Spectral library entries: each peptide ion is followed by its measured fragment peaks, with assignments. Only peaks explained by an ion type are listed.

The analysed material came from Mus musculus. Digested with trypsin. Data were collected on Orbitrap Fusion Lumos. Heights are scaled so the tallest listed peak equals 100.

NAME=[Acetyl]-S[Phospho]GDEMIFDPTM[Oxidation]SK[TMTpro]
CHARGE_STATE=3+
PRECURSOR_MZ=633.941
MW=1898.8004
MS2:
120.08 ... 8 (immonium F);
169.06 ... 14 (b2-H3PO4+);
171.11 ... 9 (internal-PT-CO);
181.10 ... 5 (internal-PT-H2O);
199.11 ... 6 (internal-PT);
245.08 ... 8 (internal-DE);
260.67 ... 6 (y2-H2O++);
263.10 ... 6 (internal-FD);
284.09 ... 54 (b3-H3PO4+);
305.21 ... 4 (tag ion);
343.20 ... 5 (y3++);
376.12 ... 6 (internal-DEM);
393.72 ... 6 (y4++);
413.13 ... 100 (b4-H3PO4+);
433.24 ... 9 (y5-H2O++);
451.32 ... 27 (y1+);
520.34 ... 7 (y2-H2O+);
538.35 ... 58 (y2+);
544.17 ... 62 (b5-H3PO4+);
621.39 ... 21 (y3-CH4SO+);
657.25 ... 11 (b6-H3PO4+);
685.39 ... 20 (y3+);
722.44 ... 8 (y4-CH4SO+);
768.42 ... 8 (y4-H2O+);
786.43 ... 7 (y4+);
819.49 ... 8 (y5-CH4SO+);
883.49 ... 28 (y5+)
Conf.: high, 99%

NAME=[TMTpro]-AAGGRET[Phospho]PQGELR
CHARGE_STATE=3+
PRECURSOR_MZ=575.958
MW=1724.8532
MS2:
175.12 ... 19 (y1+);
271.18 ... 4 (y2-NH3+);
288.20 ... 36 (y2+);
376.25 ... 5 (b1+);
447.29 ... 5 (b2+);
681.37 ... 4 (y6-H2O+);
682.35 ... 5 (y6-NH3+);
699.38 ... 91 (y6+);
717.43 ... 11 (b5+);
782.42 ... 9 (y7-H3PO4+);
818.48 ... 10 (a6+);
846.47 ... 7 (b6+);
911.46 ... 7 (y8-H3PO4+);
929.51 ... 100 (b7-H3PO4+);
1340.69 ... 19 (b11-H3PO4+);
1725.86 ... 11 (prec+)
Conf.: high, 99%

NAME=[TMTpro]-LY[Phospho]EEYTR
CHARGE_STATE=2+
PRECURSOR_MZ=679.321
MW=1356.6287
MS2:
136.08 ... 41 (immonium Y);
158.09 ... 20 (y1-NH3+);
175.12 ... 100 (y1+);
276.17 ... 20 (y2+);
305.21 ... 65 (tag ion);
418.30 ... 36 (b1+);
439.23 ... 44 (y3+);
568.27 ... 29 (y4+);
670.32 ... 24 (prec-H2O++);
790.37 ... 20 (b3+);
919.41 ... 51 (b4+)
Conf.: high, 99%

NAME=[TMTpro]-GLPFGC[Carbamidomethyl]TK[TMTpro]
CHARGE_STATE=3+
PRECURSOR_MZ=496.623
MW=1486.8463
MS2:
120.08 ... 5 (immonium F);
217.13 ... 5 (internal-PF-CO);
245.13 ... 2 (internal-PF);
267.68 ... 2 (y2-H2O++);
302.15 ... 3 (internal-PFG);
305.21 ... 6 (tag ion);
362.24 ... 21 (b1+);
447.32 ... 17 (a2+);
451.32 ... 32 (y1+);
475.32 ... 100 (b2+);
534.36 ... 3 (y2-H2O+);
552.37 ... 23 (y2+);
572.37 ... 7 (b3+);
691.45 ... 6 (a4+);
712.40 ... 4 (y3+);
719.44 ... 9 (b4+);
769.42 ... 7 (y4+);
776.46 ... 6 (b5+);
916.49 ... 2 (y5+)
Conf.: high, 99%

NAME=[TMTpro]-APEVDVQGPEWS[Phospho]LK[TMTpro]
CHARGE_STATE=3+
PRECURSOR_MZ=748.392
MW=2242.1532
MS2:
159.09 ... 17 (immonium W);
227.10 ... 20 (internal-PE);
284.12 ... 13 (internal-GPE);
305.21 ... 16 (tag ion);
348.26 ... 11 (a1+);
376.25 ... 66 (b1+);
451.32 ... 71 (y1+);
564.40 ... 22 (y2+);
602.35 ... 43 (b3+);
633.42 ... 38 (y3-H3PO4+);
701.41 ... 15 (b4+);
816.44 ... 100 (b5+);
819.50 ... 37 (y4-H3PO4+);
915.51 ... 26 (b6+);
1043.57 ... 23 (b7+);
1045.60 ... 20 (y6-H3PO4+);
1100.59 ... 17 (b8+);
1102.62 ... 19 (y7-H3PO4+)
Conf.: high, 99%